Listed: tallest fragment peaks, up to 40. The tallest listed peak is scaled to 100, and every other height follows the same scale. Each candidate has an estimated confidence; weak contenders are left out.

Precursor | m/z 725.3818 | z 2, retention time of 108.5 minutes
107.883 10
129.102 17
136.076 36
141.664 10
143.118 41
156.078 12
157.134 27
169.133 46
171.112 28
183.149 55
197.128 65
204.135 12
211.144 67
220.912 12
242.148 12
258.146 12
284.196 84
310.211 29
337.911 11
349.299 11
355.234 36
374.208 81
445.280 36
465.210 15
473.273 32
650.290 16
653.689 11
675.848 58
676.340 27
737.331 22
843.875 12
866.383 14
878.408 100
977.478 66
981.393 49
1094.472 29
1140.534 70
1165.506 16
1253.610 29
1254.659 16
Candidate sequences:
1) VPLYVGSTEEVEK - very likely, 90%
Modifications: none
Calculated monoisotopic mass: 1448.7399 Da
Error: +6.3 ppm
Matched intensity: 60%
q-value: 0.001
Protein: fructose-bisphosphatase (LOC112285065, A9T230)
Residues: 407-419
Order not fixed by the main ion series: G6-K13
Assigned peaks: 878.408 = y8 | 374.208 = internal PLY | 1140.534 = y10 | 211.144 = internal PL | 977.478 = y9 | 197.128 = b2 | 675.848 = y12++ | 183.149 = internal PL-CO | 169.133 = a2 | 445.280 = a4 | 136.076 = imm Y | 473.273 = b4 | 1253.610 = y11 | 310.211 = b3 | 129.102 = y1-H2O | 258.146 = y2-H2O
Probable second peptide in the scan: GILAIDESNATC(cam)GK (2+), giving 171.112 = b2 | 204.135 = y2 | 284.196 = b3 | 355.234 = b4 | 465.210 = y4 | 650.290 = y6 | 981.393 = y9 | 1094.472 = y10 | 1165.506 = y11

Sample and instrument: The sample under study is from Physcomitrium patens. 15N metabolic labelling of protonema, mill homogenisation, SDS extraction, FASP tryptic digestion; nanoLC C18 50 cm gradient on Q Exactive Plus, positive mode, top-12 HCD data-dependent acquisition. Conditions of this sample: material: protonema; treatment: low light; mixed genotypes: wild type background (plastid roGFP2 sensor line) and gr1 knockout. Digest: trypsin. Method used for fragmentation: HCD.